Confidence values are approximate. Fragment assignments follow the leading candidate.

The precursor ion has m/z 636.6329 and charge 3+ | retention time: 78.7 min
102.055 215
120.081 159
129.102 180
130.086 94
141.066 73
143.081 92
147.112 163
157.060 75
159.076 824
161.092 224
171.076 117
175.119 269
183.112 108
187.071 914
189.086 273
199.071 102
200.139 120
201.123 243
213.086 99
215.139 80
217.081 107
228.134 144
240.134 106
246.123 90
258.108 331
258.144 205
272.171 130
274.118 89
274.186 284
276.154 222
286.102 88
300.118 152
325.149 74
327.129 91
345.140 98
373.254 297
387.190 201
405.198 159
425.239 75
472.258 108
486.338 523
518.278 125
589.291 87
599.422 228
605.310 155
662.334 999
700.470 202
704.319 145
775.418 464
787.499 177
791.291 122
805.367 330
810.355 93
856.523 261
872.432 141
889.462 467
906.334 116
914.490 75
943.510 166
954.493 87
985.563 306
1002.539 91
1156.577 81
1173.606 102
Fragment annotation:
ion	m/z
imm(E)	102.06
y1-H2O	129.10
y1-NH3	130.09
int(AA)	143.08
y1	147.11
a2	159.08
int(SL-H2O)	183.11
b2	187.07
int(SE-CO)	189.09
int(SE-H2O)	199.07
int(NL-CO)	200.14
int(SL)	201.12
int(SE)	217.08
int(NL)	228.13
b3	258.11
y2-H2O	258.14
y2	276.15
b4-H2O	327.13
b4	345.14
y3-H2O	387.19
y3	405.20
y4	518.28
y5	605.31
y6	662.33
y7	775.42
y8-NH3	872.43
y8	889.46
b10	906.33
y9	1002.54
y11-NH3	1156.58
y11	1173.61
Top candidate: DAASSSSEGNLNLGSLEEK (almost certain)
Modified residues: none; Calculated mass: 1906.8756 Da; Precursor mass error: +0.7 ppm; Matched intensity: 59%; Protein: A-kinase anchor protein 4 (AKAP4, Q5JQC9); Residues: 59-77; Neutral mass: 1906.877 Da

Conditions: Derived from Homo sapiens. The sample: material: ejaculated spermatozoa. enzyme=trypsin. Peptides were fragmented with HCD.